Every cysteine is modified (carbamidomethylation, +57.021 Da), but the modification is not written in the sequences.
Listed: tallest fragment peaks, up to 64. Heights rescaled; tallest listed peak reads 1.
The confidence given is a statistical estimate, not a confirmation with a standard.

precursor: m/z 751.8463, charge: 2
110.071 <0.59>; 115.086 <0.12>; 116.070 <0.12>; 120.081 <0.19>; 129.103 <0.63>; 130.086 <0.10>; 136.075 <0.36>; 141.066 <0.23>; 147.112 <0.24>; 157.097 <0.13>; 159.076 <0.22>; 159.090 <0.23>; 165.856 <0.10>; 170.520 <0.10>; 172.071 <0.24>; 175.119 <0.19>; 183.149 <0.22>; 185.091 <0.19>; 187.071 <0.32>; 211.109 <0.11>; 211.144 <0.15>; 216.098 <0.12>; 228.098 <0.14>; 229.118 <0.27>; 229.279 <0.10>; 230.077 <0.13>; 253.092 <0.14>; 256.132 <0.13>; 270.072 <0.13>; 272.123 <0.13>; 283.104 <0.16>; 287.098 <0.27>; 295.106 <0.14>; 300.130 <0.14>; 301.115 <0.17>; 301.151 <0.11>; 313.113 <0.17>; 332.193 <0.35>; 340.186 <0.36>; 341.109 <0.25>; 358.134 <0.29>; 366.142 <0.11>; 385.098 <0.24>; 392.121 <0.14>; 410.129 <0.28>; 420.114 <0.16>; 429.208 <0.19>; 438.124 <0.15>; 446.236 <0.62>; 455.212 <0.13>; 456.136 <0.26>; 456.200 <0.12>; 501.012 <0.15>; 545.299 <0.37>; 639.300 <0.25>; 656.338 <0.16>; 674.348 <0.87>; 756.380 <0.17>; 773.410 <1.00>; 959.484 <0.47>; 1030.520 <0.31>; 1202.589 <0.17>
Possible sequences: no confident match
Neutral mass: 1501.678 Da

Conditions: Proteins were digested with trypsin. Spectra were recorded on Q Exactive using HCD fragmentation.